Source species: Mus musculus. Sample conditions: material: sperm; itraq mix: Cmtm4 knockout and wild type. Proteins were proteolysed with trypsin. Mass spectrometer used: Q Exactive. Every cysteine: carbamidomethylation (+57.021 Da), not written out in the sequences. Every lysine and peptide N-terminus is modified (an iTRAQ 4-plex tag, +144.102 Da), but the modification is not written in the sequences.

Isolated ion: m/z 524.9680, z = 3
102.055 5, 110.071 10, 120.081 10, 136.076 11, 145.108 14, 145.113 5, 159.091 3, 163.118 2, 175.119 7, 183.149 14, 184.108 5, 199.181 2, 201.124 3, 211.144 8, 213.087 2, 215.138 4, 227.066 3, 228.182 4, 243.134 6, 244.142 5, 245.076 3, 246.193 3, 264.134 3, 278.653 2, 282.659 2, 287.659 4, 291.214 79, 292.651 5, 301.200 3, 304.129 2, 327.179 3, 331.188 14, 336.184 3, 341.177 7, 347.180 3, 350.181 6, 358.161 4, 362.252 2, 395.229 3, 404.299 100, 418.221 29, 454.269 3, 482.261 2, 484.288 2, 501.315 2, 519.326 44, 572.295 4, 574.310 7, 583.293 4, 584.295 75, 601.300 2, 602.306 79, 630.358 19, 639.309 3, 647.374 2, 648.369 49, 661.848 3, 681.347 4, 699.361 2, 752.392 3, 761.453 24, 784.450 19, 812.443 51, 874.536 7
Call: WSPSPLIEDLK
Chance of being right: 99%
Other possibilities: nothing close
Modified residues: only the fixed ones
Chemical formula: C68[13C]6H117N15[15N]2O20
Calculated monoisotopic mass: 1571.8803 Da
Precursor mass error: +1.2 ppm
Share of listed intensity explained: 82%
Backbone bonds with an ion: 9 of 10
Order taken from the database: P3-S4
Peak assignments:
* 102.055 = imm. E
* 145.108 = intact tag
* 159.091 = imm. W
* 183.149 = PL-CO internal
* 211.144 = PL internal
* 215.138 = IE-CO internal
* 227.066 = ED-H2O internal
* 243.134 = IE internal
* 245.076 = ED internal
* 291.214 = y1
* 331.188 = b1
* 358.161 = IED internal
* 395.229 = PSPL internal
* 404.299 = y2
* 418.221 = b2
* 501.315 = y3-H2O
* 519.326 = y3
* 574.310 = a4
* 584.295 = b4-H2O
* 602.306 = b4
* 630.358 = y4-H2O
* 648.369 = y4
* 681.347 = b5-H2O
* 699.361 = b5
* 761.453 = y5
* 784.450 = a6
* 812.443 = b6
* 874.536 = y6